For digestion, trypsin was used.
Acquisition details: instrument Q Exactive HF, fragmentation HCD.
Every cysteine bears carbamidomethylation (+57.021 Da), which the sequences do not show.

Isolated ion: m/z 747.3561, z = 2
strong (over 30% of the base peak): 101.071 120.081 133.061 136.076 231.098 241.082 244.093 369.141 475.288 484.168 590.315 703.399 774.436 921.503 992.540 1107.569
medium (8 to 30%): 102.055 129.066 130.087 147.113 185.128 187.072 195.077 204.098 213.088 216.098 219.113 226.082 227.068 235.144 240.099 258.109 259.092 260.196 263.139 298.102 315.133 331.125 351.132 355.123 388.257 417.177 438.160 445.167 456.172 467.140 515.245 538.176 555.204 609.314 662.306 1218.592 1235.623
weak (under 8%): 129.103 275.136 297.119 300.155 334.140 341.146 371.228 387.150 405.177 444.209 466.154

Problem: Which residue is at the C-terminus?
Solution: Lysine (K)

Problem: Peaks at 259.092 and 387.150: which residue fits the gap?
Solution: Observed difference: 128.058. Matching residue: glutamine (Q). Residue mass: 128.059.

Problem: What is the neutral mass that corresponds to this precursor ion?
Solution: Mass (neutral) 1492.698 Da, computed as (m/z − 1.00728) × 2.

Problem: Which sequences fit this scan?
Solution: EEQDAFALDSQLK
Assignment confidence: 0.99

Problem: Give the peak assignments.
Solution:
- 147.113: y1 +K
- 260.196: y2 +L
- 388.257: y3 +Q
- 475.288: y4 +S
- 590.315: y5 +D
- 703.399: y6 +L
- 774.436: y7 +A
- 921.503: y8 +F
- 992.540: y9 +A
- 1107.569: y10 +D
- 1235.623: y11 +Q
- 259.092: b2 +EE
- 387.150: b3 +Q
- 129.103: y1-H2O
- 130.087: y1-NH3
- 371.228: y3-NH3
- 1218.592: y11-NH3
- 609.314: y11-H2O++
- 241.082: b2-H2O
- 369.141: b3-H2O
- 484.168: b4-H2O
- 555.204: b5-H2O
- 102.055: a1
- 231.098: a2
- 185.128: internal-AL
- 187.072: internal-DA
- 216.098: internal-SQ
- 219.113: internal-AF
- 240.099: internal-EQ-H2O
- 244.093: internal-QD
- 258.109: internal-EQ
- 300.155: internal-ALD
- 331.125: internal-DSQ
- 334.140: internal-DAF
- 405.177: internal-DAFA
- 444.209: internal-LDSQ
- 101.071: Q immonium
- 120.081: F immonium

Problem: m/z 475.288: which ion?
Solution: The identity of the m/z 475.288 peak is y4: the last 4 residues (SQLK), charge 1+.